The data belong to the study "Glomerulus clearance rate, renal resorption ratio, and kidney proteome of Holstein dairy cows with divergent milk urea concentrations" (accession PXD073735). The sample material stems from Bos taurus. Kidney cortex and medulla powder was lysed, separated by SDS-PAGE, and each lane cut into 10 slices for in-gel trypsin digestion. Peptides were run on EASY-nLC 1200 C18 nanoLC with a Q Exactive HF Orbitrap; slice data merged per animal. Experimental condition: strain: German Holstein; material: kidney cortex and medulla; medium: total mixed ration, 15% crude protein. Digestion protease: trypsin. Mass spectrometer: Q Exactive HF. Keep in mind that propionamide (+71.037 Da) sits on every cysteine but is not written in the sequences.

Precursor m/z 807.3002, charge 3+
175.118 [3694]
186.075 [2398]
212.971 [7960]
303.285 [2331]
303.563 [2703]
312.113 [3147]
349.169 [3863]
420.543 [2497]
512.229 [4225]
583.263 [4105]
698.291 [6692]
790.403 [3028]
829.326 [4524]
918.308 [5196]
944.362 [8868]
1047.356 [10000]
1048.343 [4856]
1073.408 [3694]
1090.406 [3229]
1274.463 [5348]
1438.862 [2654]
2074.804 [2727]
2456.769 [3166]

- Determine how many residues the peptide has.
  19 residues in total.

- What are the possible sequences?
  HCECSTDEVNSEDMDAYCR - 99%

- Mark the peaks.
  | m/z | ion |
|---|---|
| 175.118 | y1 |
| 312.113 | b2 |
| 349.169 | y2 |
| 512.229 | y3 |
| 583.263 | y4 |
| 698.291 | y5 |
| 829.326 | y6 |
| 918.308 | b7 |
| 944.362 | y7 |
| 1047.356 | b8 |
| 1073.408 | y8 |
| 1274.463 | y10 |

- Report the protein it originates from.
  Integrin beta-1 (ITGB1, P53712), residues 499 to 517.

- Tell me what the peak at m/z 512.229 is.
  m/z 512.229 is labelled y3, which refers to the last 3 residues (YCR), charge 1+.

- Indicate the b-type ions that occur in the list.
  b2, b7 and b8.